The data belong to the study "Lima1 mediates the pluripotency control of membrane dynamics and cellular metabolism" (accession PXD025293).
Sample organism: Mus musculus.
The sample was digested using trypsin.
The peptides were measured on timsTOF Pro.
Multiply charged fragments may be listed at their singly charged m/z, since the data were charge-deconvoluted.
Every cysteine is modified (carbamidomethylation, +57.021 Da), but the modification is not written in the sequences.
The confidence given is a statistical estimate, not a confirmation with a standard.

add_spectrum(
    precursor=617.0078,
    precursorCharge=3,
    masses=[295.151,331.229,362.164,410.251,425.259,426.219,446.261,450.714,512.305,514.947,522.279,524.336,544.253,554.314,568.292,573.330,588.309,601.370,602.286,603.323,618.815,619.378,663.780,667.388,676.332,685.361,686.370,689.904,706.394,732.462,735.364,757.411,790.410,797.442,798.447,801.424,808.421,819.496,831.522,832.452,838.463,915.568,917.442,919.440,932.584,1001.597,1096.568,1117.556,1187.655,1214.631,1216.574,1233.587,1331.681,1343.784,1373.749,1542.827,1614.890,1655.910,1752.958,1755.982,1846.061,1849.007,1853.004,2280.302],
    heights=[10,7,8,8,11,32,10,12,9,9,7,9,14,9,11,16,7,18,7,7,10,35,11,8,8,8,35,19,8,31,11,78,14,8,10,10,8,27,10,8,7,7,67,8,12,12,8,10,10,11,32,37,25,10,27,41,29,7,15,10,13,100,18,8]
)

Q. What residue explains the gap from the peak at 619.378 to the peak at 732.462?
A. It works out to 113.084, which fits leucine or isoleucine (L/I) (residue mass 113.084).

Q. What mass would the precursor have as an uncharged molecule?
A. 1848.002 Da; that is (m/z − 1.00728) times 3.

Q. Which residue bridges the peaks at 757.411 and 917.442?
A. Between the peaks lies a gap of 160.031, matching cysteine (C) with carbamidomethylation, for which the residue mass is 160.031.

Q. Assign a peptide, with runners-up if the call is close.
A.
* PPLPLTLSLCAFLNHR: firm

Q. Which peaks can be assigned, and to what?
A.
295.151  y2-17
426.219  y3
450.714  y7-17(2+)
512.305  internal PLTLS
522.279  y4-17
601.370  b6-18
619.378  b6
686.370  y5
732.462  b7
757.411  y6
819.496  b8
917.442  y7
932.584  b9
1117.556  y9
1331.681  y11
1849.007  prec

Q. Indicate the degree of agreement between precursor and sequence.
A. The calculated m/z comes out at 617.0099, for an error of -3.5 ppm.

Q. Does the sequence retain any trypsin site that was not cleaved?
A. No.

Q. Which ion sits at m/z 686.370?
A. That peak, m/z 686.370, is y5: the last 5 residues (FLNHR), charge 1+.

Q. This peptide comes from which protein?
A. Mitochondrial import receptor subunit TOM40 homolog (Tomm40, Q9QYA2), residues 333 to 348.